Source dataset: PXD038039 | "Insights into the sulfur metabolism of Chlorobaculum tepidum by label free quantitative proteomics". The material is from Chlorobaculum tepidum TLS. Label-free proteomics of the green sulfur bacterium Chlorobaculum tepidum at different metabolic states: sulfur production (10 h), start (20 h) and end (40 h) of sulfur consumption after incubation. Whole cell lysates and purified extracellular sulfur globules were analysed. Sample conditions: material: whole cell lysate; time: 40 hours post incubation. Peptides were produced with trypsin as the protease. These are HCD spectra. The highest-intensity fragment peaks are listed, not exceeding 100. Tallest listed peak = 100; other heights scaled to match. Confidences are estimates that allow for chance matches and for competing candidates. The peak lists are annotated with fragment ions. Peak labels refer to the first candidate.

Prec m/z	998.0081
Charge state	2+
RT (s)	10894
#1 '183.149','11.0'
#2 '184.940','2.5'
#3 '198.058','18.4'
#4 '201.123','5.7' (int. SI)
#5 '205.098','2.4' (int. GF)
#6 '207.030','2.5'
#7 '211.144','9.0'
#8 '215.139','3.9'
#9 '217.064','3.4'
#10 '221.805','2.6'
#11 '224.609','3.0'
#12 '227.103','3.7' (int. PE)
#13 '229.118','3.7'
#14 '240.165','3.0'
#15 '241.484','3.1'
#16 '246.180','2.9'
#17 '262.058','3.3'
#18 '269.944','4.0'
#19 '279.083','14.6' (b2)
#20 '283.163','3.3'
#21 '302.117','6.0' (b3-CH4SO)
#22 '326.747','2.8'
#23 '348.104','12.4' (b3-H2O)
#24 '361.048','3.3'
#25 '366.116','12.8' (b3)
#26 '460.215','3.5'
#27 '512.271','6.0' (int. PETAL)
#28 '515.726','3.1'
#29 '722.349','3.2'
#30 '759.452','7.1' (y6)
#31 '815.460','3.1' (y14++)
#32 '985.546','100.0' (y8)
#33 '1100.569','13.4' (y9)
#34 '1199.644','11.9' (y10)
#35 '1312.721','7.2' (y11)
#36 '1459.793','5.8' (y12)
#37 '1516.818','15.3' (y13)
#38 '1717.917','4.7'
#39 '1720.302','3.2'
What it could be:
- MM(+15.99)SIGFLVDPETALIWR (prob. 0.65)
- M(+15.99)MSIGFLVDPETALIWR (prob. 0.35)
The fragments leave the site open.
Species: Chlorobaculum tepidum | Measured neutral mass: 1994.002 Da